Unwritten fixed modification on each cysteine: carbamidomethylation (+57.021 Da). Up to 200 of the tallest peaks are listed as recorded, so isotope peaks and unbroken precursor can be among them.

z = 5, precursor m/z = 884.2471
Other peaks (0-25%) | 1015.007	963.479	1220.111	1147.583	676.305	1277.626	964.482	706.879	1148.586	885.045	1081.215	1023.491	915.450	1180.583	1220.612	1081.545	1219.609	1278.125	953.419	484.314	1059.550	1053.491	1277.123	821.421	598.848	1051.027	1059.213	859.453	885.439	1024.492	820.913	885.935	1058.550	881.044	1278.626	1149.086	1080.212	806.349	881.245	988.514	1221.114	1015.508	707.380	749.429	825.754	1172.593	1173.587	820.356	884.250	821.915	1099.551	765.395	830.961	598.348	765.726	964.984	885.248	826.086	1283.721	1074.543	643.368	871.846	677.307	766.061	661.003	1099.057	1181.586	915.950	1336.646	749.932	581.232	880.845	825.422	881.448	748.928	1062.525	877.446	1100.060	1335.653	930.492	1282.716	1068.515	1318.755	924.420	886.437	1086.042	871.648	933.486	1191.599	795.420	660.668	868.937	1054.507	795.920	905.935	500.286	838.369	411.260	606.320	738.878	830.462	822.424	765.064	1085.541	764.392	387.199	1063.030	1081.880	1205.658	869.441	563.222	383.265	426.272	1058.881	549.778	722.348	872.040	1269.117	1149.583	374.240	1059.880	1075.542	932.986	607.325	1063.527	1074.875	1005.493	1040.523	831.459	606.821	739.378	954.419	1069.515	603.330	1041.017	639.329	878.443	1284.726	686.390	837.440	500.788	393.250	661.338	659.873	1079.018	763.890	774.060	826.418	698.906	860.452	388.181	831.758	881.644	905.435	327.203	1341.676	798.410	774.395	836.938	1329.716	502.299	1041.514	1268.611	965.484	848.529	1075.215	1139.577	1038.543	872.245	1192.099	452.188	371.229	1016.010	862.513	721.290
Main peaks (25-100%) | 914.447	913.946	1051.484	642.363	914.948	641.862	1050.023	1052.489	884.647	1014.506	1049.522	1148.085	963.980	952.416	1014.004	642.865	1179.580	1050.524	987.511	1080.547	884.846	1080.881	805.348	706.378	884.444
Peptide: RQEFDEFVKPTVIM[Oxidation]KN[Deamidated]GSPVATVGENDSIIFFNFRPDR (very high)
Formula: C198H302N52O61S | Calculated monoisotopic mass: 4416.1849 Da | Mass error: +3.2 ppm | Cleavages seen: 22 of 37 | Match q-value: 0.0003
Marked peaks: 914.447 y15++ isotope, 913.946 y15++, 1051.484 b8, 914.948 y15++ 2nd isotope, 1050.023 y18++ isotope, 1052.489 b8 isotope, 884.647 p^5 2nd isotope, 1014.506 y17++ isotope, 1049.522 y18++, 1148.085 y20++ isotope, 963.980 y16++ isotope, 952.416 b7, 1014.004 y17++, 1179.580 b9, 1050.524 y18++ 2nd isotope, 1080.547 y8-H2O, 884.846 p^5 3rd isotope, 805.348 b6, 706.378 y11++, 884.444 p^5 isotope, 1015.007 y17++ 2nd isotope, 963.479 y16++, 1220.111 y22++ isotope, 1147.583 y20++, 676.305 b5, 1277.626 y23++ isotope, 964.482 y16++ 2nd isotope, 706.879 y11++ isotope, 1148.586 y20++ 2nd isotope, 1023.491 a8, 915.450 y15++ 3rd isotope, 1180.583 b9 isotope, 1220.612 y22++ 2nd isotope, 1081.545 y8-H2O isotope, 1219.609 y22++, 1278.125 y23++ 2nd isotope, 953.419 b7 isotope, 1053.491 b8 2nd isotope, 1277.123 y23++, 821.421 y13++ isotope, 1051.027 y18++ 3rd isotope, 1024.492 a8 isotope, 820.913 y13++, 881.044 p-NH3^5 isotope, 1278.626 y23++ 3rd isotope, 1149.086 y20++ 3rd isotope, 1080.212 y29+++, 806.349 b6 isotope, 881.245 p-NH3^5 2nd isotope, 1221.114 y22++ 3rd isotope, 1015.508 y17++ 3rd isotope, 707.380 y11++ 2nd isotope, 884.250 p^5, 821.915 y13++ 2nd isotope, 1099.551 y19++ isotope, 765.395 y20+++, 765.726 y20+++ isotope, 964.984 y16++ 3rd isotope, 677.307 b5 isotope, 766.061 y20+++ 2nd isotope, 661.003 b16+++ isotope, 1099.057 y19++, 1181.586 b9 2nd isotope, 880.845 p-NH3^5, 881.448 p-NH3^5 3rd isotope, 1062.525 b18++, 1100.060 y19++ 2nd isotope, 924.420 a7, 933.486 b15++ isotope, 795.420 b13++, 660.668 b16+++, 868.937 b14++, 795.920 b13++ isotope, 905.935 y15-NH3++ isotope, 411.260 int PTVI, 606.320 y9++, 738.878 b12++, 822.424 y13++ 3rd isotope, 764.392 y12++ isotope, 387.199 y3, 1063.030 b18++ isotope, 869.441 b14++ isotope, 426.272 int VKPT, 549.778 y8++, 1269.117 y23-NH3++ isotope, 932.986 b15++, 607.325 y9++ 2nd isotope, 1063.527 b18++ 2nd isotope, 1005.493 y17-NH3++, 1040.523 y18-H2O++, 606.821 y9++ isotope, 739.378 b12++ isotope, 954.419 b7 2nd isotope, 1041.017 y18-H2O++ isotope, 686.390 int PTVIM[Oxidation]K, 661.338 b16+++ 2nd isotope, 763.890 y12++, 774.060 b20+++, 388.181 int KN[Deamidated]GS, 905.435 y15-NH3++, 327.203 int KPT, 774.395 b20+++ isotope, 1041.514 y18-H2O++ 2nd isotope, 1268.611 y23-NH3++, 371.229 int VATV

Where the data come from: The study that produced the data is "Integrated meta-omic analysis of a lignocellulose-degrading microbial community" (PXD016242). The sample: organism: SEM1b microbial consortium (Ruminiclostridium thermocellum, Coprothermobacter proteolyticus, Methanothermobacter thermautotrophicus and others); material: cells from culture; medium: spruce cellulose medium; time: 23 h. Digestion protease: trypsin. Instrument: Q Exactive, HCD.